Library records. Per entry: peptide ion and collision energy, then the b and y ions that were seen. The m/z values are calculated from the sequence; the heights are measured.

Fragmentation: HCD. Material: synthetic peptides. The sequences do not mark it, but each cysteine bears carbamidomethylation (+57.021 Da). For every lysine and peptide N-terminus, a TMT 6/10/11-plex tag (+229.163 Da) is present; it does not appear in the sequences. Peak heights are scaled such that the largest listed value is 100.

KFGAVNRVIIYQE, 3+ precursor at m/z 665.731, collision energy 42
148.060	32	y1
276.119	18	y2
294.218	38	b1²⁺
367.752	15	b2²⁺
396.263	26	b3²⁺
431.781	91	b4²⁺
481.315	82	b5²⁺
538.337	82	b6²⁺
616.387	100	b7²⁺
665.922	53	b8²⁺
722.464	79	b9²⁺
779.006	26	b10²⁺
860.537	9	b11²⁺
862.555	9	b4
920.520	21	y7
961.624	6	b5
1034.563	6	y8
1075.666	9	b6
1261.690	12	y11
1408.758	9	y12

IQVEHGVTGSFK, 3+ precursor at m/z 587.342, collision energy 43
343.254	28	b1
376.276	33	y1
418.745	58	b5²⁺
447.256	38	b6²⁺
471.313	63	b2
496.790	1	b7²⁺
523.344	14	y2
547.314	1	b8²⁺
570.381	44	b3
610.376	12	y3
667.398	25	y4
699.424	100	b4
709.385	1	y11²⁺
768.445	30	y5
836.483	2	b5
867.514	4	y6
893.504	2	b6
924.535	8	y7

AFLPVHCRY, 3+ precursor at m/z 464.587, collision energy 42
301.207	57	b1
318.140	5	y4²⁺
338.182	3	y2
448.276	100	b2
498.213	18	y3
561.360	57	b3
635.272	27	y4
658.413	2	b4
734.340	9	y5
757.481	1	b5
831.393	9	y6

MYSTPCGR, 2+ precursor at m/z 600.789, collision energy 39
175.119	70	y1
232.140	22	y2
361.211	92	b1
392.171	6	y3
489.224	51	y4
524.274	47	b2
590.271	15	y5
611.306	59	b3
677.304	35	y6
712.354	100	b4
840.367	61	y7
969.437	13	b6
1026.459	15	b7

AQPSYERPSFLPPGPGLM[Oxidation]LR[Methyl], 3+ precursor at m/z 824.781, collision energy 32
189.135	37	y1
301.207	46	b1
302.219	9	y2
429.266	62	b2
435.747	4	y8²⁺
484.273	54	y9²⁺
531.282	72	b7²⁺
613.351	8	b4
696.859	18	b10²⁺
753.401	100	b11²⁺
773.434	5	y7
776.414	22	b5
784.443	13	y14²⁺
801.927	29	b12²⁺
870.487	12	y8
878.965	28	b14²⁺
905.457	17	b6
956.002	17	b16²⁺
967.539	31	y9
1012.544	17	b17²⁺
1022.538	22	y18²⁺
1086.062	9	b18²⁺
1086.567	20	y19²⁺
1142.604	7	b19²⁺
1158.610	30	b8
1411.777	11	y13
1505.795	6	b11

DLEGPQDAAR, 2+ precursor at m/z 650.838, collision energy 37
175.119	54	y1
246.156	5	y2
317.193	100	y3
345.197	53	b1
432.220	6	y4
458.281	24	b2
587.324	63	b3
644.345	49	b4
657.331	9	y6
714.353	50	y7
741.398	2	b5
843.396	14	y8
869.457	9	b6
956.480	35	y9
984.484	47	b7
1055.521	11	b8
1126.558	10	b9

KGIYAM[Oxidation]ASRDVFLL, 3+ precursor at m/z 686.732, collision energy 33
132.102	27	y1
245.186	44	y2
294.218	17	b1²⁺
322.728	19	b2²⁺
379.270	100	b3²⁺
392.254	3	y3
460.802	69	b4²⁺
496.321	58	b5²⁺
569.838	17	b6²⁺
587.428	8	b1
606.350	14	y5
648.873	7	b8²⁺
757.534	5	b3
762.451	7	y6
784.437	15	b10²⁺
833.971	16	b11²⁺
849.483	8	y7
907.505	40	b12²⁺
920.520	62	y8
964.047	10	b13²⁺
1067.555	5	y9
1138.593	6	y10
1301.656	5	y11